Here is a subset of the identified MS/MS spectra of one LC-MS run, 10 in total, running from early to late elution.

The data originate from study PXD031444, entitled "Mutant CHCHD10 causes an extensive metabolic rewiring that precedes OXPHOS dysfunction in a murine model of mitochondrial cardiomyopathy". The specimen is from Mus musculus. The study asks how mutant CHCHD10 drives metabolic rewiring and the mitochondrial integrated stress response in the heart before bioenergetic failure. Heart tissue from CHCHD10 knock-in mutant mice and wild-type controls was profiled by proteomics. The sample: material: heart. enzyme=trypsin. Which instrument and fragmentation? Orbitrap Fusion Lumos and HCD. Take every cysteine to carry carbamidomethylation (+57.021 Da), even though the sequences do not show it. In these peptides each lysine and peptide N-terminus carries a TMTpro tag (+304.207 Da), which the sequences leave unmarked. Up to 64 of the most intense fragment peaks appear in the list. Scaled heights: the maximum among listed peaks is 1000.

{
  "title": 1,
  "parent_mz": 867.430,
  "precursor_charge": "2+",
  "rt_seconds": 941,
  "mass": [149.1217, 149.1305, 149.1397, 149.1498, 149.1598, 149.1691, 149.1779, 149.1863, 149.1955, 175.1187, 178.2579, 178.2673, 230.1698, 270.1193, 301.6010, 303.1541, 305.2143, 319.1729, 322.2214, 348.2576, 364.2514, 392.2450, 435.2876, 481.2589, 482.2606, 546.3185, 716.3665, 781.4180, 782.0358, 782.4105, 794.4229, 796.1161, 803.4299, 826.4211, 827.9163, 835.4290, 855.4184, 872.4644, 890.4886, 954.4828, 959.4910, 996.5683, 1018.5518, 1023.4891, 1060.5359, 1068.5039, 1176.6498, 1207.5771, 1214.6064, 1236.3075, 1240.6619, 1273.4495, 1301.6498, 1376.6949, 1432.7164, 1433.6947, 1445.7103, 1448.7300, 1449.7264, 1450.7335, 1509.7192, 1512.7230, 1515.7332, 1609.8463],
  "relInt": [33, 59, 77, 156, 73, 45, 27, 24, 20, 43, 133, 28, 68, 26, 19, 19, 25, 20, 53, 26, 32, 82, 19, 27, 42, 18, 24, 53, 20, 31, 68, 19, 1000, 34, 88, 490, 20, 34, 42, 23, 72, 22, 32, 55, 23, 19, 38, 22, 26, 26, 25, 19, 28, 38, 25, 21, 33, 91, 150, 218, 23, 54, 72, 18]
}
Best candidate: SAM[+15.9949]TSGVQSVM[+15.9949]GSR [0.90]
Matched peaks:
175.1187: y1
319.1729: y3
1023.4891: y10
392.2450: b1
855.4184: b6
954.4828: b7
716.3665: y7-CH4SO
959.4910: y10-CH4SO
1060.5359: y11-CH4SO
1207.5771: y12-CH4SO
546.3185: b3-CH4SO
890.4886: b7-CH4SO
1018.5518: b8-CH4SO
364.2514: a1
435.2876: a2
835.4290: precursor-CH4SO²⁺
305.2143: tag ion

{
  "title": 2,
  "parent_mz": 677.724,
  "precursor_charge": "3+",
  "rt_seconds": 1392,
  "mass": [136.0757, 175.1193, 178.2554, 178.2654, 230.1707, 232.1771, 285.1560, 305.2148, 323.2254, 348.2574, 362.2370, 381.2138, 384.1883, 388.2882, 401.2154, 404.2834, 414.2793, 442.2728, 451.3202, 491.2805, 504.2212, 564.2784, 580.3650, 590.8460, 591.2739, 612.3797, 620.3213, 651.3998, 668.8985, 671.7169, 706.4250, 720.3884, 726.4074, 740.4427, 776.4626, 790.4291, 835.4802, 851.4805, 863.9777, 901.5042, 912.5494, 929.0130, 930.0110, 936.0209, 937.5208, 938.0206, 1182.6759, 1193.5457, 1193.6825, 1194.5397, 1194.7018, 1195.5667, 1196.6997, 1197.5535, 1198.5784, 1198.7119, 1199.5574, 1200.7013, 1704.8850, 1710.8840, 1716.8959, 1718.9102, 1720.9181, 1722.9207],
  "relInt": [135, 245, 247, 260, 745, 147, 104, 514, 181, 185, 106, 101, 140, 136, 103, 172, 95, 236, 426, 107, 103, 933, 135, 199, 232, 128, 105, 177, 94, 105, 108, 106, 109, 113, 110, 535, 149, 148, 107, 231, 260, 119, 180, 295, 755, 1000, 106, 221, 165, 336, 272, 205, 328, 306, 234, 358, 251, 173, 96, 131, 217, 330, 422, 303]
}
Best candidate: GEEGAKAEAEK [0.90]
Matched peaks:
451.3202: y1
580.3650: y2
651.3998: y3
851.4805: y5
706.4250: y8²⁺
362.2370: b1
491.2805: b2
620.3213: b3
590.8460: b6²⁺
726.4074: b9²⁺
671.7169: precursor-H2O³⁺
305.2148: tag ion

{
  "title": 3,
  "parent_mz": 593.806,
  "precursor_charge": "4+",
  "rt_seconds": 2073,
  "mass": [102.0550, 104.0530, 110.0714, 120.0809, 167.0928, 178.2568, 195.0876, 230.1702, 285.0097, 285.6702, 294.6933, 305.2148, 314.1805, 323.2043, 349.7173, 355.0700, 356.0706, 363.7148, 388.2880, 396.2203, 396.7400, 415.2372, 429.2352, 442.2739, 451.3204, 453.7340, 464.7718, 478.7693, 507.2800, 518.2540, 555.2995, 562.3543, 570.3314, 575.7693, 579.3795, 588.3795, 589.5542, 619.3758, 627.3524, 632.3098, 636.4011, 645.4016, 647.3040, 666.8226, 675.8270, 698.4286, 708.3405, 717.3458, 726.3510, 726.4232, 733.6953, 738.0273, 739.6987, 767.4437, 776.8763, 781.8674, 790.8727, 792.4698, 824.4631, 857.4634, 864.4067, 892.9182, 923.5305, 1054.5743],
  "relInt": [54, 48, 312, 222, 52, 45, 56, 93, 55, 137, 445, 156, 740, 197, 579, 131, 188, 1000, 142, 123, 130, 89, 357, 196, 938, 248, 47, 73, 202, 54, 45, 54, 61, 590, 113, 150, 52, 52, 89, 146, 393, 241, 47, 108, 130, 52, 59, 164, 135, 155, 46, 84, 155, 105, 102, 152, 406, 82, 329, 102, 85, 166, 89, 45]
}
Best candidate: ASRGDDEDISTEFGHK [0.99]
Matched peaks:
451.3204: y1
588.3795: y2
294.6933: y2²⁺
645.4016: y3
323.2043: y3²⁺
792.4698: y4
396.7400: y4²⁺
555.2995: y7²⁺
396.2203: b5²⁺
453.7340: b6²⁺
518.2540: b7²⁺
575.7693: b8²⁺
632.3098: b9²⁺
675.8270: b10²⁺
726.3510: b11²⁺
790.8727: b12²⁺
864.4067: b13²⁺
892.9182: b14²⁺
666.8226: b10-H2O²⁺
717.3458: b11-H2O²⁺
781.8674: b12-H2O²⁺
589.5542: precursor-NH3⁴⁺
167.0928: internal GH-CO
195.0876: internal GH
102.0550: imm E
110.0714: imm H
120.0809: imm F
305.2148: tag ion

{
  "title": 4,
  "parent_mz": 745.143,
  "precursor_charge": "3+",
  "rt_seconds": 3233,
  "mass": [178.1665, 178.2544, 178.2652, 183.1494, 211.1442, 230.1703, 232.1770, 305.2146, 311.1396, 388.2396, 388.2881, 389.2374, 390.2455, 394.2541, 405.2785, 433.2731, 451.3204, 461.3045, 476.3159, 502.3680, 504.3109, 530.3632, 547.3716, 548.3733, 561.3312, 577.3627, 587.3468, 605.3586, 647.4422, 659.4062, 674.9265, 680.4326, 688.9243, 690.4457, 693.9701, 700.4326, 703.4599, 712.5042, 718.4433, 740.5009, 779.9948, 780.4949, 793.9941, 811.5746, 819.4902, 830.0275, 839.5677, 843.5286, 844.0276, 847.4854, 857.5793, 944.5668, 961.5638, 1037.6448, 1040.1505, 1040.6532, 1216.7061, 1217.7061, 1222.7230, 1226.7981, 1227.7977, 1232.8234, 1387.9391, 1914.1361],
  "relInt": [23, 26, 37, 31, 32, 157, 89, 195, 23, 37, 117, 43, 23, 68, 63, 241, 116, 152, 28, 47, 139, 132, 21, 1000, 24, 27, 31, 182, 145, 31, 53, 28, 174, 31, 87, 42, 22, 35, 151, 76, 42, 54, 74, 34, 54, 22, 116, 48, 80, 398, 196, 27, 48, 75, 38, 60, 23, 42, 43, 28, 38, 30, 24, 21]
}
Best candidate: QATLEPKPIVPK [0.99]
Matched peaks:
451.3204: y1
548.3733: y2
647.4422: y3
857.5793: y5
693.9701: y7²⁺
433.2731: b1
504.3109: b2
605.3586: b3
718.4433: b4
847.4854: b5
688.9243: b7²⁺
793.9941: b9²⁺
843.5286: b10²⁺
530.3632: y2-H2O
587.3468: b3-H2O
700.4326: b4-H2O
405.2785: a1
476.3159: a2
577.3627: a3
690.4457: a4
819.4902: a5
183.1494: internal PI-CO
211.1442: internal PI
659.4062: internal EPK
740.5009: internal PKPI
839.5677: internal PKPIV
305.2146: tag ion
844.0276: b10²⁺ 13C

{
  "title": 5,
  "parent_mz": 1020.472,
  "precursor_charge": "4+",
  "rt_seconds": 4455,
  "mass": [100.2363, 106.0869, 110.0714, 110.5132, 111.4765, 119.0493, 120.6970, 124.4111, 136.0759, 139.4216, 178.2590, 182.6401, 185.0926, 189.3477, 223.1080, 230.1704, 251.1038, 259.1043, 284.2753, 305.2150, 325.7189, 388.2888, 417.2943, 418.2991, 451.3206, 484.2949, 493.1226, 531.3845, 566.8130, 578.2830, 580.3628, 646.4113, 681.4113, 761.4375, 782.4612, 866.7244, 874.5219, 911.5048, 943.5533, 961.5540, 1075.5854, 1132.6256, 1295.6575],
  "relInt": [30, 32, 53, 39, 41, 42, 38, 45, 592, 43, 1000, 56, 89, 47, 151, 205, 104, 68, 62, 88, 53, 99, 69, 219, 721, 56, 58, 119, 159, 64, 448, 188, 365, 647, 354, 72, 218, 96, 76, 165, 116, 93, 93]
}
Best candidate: LLDDISNGYDDTEDGGHTLGDCSYSYETTEK [0.90]
Matched peaks:
451.3206: y1
580.3628: y2
681.4113: y3
782.4612: y4
911.5048: y5
418.2991: b1
531.3845: b2
646.4113: b3
761.4375: b4
874.5219: b5
961.5540: b6
1132.6256: b8
223.1080: internal SY-CO
251.1038: internal SY
259.1043: internal SNG
110.0714: imm H
136.0759: imm Y
305.2150: tag ion

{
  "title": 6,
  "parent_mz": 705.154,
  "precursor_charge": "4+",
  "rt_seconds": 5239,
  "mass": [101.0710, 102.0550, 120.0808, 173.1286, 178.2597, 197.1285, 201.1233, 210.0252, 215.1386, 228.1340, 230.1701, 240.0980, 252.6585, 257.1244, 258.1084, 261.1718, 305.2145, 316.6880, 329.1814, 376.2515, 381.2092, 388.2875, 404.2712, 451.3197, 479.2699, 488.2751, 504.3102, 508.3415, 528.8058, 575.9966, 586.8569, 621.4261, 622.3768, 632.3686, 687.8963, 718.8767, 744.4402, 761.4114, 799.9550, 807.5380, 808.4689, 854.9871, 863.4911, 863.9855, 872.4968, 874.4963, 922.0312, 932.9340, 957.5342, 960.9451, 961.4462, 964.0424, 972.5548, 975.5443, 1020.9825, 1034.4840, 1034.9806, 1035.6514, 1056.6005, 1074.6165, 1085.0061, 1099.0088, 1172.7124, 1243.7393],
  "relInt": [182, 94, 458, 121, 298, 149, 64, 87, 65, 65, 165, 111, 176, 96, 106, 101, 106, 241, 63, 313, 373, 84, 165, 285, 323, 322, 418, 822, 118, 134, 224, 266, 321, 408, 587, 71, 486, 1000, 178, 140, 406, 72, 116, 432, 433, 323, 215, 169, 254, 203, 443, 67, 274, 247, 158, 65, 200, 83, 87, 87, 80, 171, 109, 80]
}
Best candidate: AQQEITVQQLMAHLDSIRK [0.99]
Matched peaks:
451.3197: y1
807.5380: y4
404.2712: y4²⁺
1035.6514: y6
1172.7124: y7
586.8569: y7²⁺
1243.7393: y8
622.3768: y8²⁺
687.8963: y9²⁺
744.4402: y10²⁺
808.4689: y11²⁺
872.4968: y12²⁺
922.0312: y13²⁺
972.5548: y14²⁺
376.2515: b1
504.3102: b2
632.3686: b3
761.4114: b4
874.4963: b5
975.5443: b6
1074.6165: b7
799.9550: y11-NH3²⁺
863.4911: y12-H2O²⁺
863.9855: y12-NH3²⁺
964.0424: y14-NH3²⁺
957.5342: b6-H2O
1056.6005: b7-H2O
173.1286: internal TV-CO
197.1285: internal IT-H2O
201.1233: internal TV
215.1386: internal IT
228.1340: internal VQ
240.0980: internal QE-H2O
257.1244: internal QQ
258.1084: internal QE
329.1814: internal TVQ
101.0710: imm Q
102.0550: imm E
305.2145: tag ion

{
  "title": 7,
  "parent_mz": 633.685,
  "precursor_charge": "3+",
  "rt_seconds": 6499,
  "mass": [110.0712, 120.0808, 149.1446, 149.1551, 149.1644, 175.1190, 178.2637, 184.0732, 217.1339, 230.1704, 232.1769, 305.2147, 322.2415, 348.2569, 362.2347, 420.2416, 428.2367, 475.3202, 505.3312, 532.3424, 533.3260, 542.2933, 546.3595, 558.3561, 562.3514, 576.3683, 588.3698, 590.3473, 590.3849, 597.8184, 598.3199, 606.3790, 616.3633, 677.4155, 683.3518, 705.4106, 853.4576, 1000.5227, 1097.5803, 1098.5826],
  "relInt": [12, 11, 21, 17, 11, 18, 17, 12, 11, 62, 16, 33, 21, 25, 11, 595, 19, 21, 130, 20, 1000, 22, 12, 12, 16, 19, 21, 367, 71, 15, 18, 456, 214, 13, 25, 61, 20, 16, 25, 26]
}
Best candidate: GITEPPFGIFVFDR [0.90]
Matched peaks:
175.1190: y1
683.3518: y5
853.4576: y7
1000.5227: y8
1097.5803: y9
597.8184: y10²⁺
362.2347: b1
475.3202: b2
576.3683: b3
705.4106: b4
558.3561: b3-H2O
677.4155: a4
120.0808: imm F
305.2147: tag ion
598.3199: y10²⁺ 13C
1098.5826: y9 13C

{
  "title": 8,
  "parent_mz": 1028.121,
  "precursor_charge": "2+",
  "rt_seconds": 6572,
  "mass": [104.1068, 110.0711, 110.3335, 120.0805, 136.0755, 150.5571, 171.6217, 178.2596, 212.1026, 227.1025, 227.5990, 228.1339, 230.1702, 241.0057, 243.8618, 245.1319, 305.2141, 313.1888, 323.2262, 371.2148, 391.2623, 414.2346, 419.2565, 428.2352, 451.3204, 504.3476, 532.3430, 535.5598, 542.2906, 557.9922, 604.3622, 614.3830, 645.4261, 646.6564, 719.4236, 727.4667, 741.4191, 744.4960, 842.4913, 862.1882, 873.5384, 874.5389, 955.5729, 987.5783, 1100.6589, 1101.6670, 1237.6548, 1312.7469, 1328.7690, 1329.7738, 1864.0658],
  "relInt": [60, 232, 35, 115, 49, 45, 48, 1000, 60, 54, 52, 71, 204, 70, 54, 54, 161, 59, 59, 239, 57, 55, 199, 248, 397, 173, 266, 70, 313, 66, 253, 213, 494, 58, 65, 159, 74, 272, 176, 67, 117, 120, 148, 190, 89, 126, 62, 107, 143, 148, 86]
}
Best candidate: NLLVENIIDIYK [0.99]
Matched peaks:
451.3204: y1
614.3830: y2
727.4667: y3
842.4913: y4
955.5729: y5
419.2565: b1
532.3430: b2
645.4261: b3
744.4960: b4
873.5384: b5
987.5783: b6
1100.6589: b7
1328.7690: b9
391.2623: a1
504.3476: a2
228.1339: internal NI
136.0755: imm Y
305.2141: tag ion
874.5389: b5 13C
1329.7738: b9 13C

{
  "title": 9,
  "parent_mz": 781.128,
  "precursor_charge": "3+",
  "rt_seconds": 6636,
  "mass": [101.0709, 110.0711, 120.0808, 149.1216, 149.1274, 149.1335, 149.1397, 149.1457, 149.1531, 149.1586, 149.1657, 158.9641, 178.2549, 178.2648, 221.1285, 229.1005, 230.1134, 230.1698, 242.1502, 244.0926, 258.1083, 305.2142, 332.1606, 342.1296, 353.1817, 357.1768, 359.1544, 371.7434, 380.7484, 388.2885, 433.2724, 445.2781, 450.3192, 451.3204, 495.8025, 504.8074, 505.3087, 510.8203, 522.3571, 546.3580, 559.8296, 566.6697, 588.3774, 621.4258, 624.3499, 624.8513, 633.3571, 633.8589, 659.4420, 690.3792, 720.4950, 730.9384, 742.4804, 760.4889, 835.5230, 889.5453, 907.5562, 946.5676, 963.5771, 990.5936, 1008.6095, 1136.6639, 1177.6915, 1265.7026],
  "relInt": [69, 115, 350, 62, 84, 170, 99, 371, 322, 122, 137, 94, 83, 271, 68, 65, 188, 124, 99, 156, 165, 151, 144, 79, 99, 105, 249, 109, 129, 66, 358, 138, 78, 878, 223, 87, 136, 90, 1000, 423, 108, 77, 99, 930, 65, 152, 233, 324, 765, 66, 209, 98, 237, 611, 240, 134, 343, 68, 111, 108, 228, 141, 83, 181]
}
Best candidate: QLITFTQELQDVVAK [0.99]
Matched peaks:
451.3204: y1
522.3571: y2
621.4258: y3
720.4950: y4
835.5230: y5
963.5771: y6
433.2724: b1
546.3580: b2
659.4420: b3
760.4889: b4
907.5562: b5
1008.6095: b6
1136.6639: b7
1265.7026: b8
742.4804: b4-H2O
889.5453: b5-H2O
990.5936: b6-H2O
230.1134: internal TQ
242.1502: internal LQ
244.0926: internal QD
258.1083: internal QE
357.1768: internal LQD
359.1544: internal TQE
101.0709: imm Q
120.0808: imm F
305.2142: tag ion

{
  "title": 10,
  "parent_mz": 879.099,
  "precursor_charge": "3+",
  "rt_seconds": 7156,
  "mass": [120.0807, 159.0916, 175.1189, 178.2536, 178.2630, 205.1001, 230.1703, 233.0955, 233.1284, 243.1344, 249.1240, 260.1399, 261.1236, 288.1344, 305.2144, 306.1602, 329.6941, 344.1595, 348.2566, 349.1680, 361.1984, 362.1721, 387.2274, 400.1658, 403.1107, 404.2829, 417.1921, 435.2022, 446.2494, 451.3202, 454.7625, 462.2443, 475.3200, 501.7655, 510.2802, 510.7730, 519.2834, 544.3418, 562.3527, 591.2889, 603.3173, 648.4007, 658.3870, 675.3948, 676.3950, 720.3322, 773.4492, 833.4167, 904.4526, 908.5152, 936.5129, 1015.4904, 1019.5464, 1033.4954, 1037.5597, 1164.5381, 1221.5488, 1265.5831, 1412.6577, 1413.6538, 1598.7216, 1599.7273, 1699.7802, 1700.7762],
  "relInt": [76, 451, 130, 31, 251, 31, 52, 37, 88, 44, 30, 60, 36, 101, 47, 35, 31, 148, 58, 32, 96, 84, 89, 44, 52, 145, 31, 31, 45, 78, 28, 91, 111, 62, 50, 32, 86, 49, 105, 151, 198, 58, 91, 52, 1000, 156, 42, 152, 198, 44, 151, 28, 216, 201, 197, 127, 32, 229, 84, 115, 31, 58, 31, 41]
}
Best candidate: VASNPYTWFTMEALEETWR [0.99]
Matched peaks:
175.1189: y1
361.1984: y2
462.2443: y3
591.2889: y4
720.3322: y5
833.4167: y6
904.4526: y7
1033.4954: y8
1164.5381: y9
1265.5831: y10
1412.6577: y11
1598.7216: y12
1699.7802: y13
404.2829: b1
475.3200: b2
562.3527: b3
676.3950: b4
773.4492: b5
936.5129: b6
1037.5597: b7
1015.4904: y8-H2O
544.3418: b3-H2O
658.3870: b4-H2O
1019.5464: b7-H2O
648.4007: a4
908.5152: a6
205.1001: internal TM-CO
233.0955: internal TM
233.1284: internal PY-CO
243.1344: internal LE
249.1240: internal FT
260.1399: internal TW-CO
261.1236: internal PY
288.1344: internal TW
344.1595: internal PYT-H2O
362.1721: internal PYT
417.1921: internal TWF-H2O
435.2022: internal TWF
120.0807: imm F
159.0916: imm W
305.2144: tag ion
1413.6538: y11 13C
1599.7273: y12 13C
1700.7762: y13 13C